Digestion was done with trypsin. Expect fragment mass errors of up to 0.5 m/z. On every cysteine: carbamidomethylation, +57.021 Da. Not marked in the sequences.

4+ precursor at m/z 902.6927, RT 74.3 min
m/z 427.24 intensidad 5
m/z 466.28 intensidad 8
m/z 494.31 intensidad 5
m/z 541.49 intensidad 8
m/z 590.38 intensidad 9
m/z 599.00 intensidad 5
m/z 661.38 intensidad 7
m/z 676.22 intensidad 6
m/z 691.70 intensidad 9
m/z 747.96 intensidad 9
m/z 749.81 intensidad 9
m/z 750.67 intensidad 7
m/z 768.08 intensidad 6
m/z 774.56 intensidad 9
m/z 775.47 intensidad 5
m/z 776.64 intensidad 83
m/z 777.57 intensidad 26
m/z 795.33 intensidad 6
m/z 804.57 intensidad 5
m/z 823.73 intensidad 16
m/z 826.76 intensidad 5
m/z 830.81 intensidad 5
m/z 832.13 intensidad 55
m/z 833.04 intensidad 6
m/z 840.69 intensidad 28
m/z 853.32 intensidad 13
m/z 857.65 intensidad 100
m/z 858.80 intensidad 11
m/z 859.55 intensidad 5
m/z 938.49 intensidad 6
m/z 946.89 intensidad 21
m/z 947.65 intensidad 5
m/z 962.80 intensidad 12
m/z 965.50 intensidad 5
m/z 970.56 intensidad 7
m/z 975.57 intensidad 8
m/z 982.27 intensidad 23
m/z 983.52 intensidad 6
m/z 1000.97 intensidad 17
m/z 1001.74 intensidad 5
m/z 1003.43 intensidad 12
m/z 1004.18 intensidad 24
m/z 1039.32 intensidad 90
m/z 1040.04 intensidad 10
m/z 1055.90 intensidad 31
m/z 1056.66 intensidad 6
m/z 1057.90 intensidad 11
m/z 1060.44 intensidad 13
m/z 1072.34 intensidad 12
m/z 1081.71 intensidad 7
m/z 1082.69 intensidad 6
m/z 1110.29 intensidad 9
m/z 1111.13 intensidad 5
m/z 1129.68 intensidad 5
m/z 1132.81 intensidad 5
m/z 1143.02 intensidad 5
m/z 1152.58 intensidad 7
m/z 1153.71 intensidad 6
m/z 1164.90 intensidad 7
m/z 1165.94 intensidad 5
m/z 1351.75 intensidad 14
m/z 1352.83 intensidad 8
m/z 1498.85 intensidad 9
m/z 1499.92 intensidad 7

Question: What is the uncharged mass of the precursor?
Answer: Neutral mass: 3606.742 Da; formula: (m/z − 1.00728) × 4.

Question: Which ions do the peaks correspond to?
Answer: 427.24 = y3, 466.28 = a5, 494.31 = b5, 541.49 = y9 2+, 590.38 = y4, 599.00 = y10 2+, 661.38 = y5, 691.70 = y12 2+, 747.96 = y13 2+, 749.81 = b14 2+, 774.56 = y6, 775.47 = y6 isotope, 776.64 = y14 2+, 795.33 = b8, 823.73 = b15 2+, 840.69 = y15 2+, 946.89 = y17 2+, 982.27 = y18 2+, 1000.97 = y27 3+ or b29-H2O 3+, 1039.32 = b10 or y28 3+, 1055.90 = y19 2+, 1057.90 = b20 2+, 1072.34 = y29 3+, 1081.71 = y9, 1082.69 = y9 isotope, 1110.29 = y30 3+, 1152.58 = b11, 1153.71 = b11 isotope, 1164.90 = y21 2+, 1351.75 = b13, 1352.83 = b13 isotope, 1498.85 = b14, 1499.92 = b14 isotope

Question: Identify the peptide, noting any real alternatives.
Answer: {"(pyro)-QAPDVDDAEDLKAFFAVIQGLNADGHLLAYHDR": 0.99}

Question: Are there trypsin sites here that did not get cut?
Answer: The count is 1, after K12.

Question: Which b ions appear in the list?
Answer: b5, b8, b11, b13, b14, b15 and b20.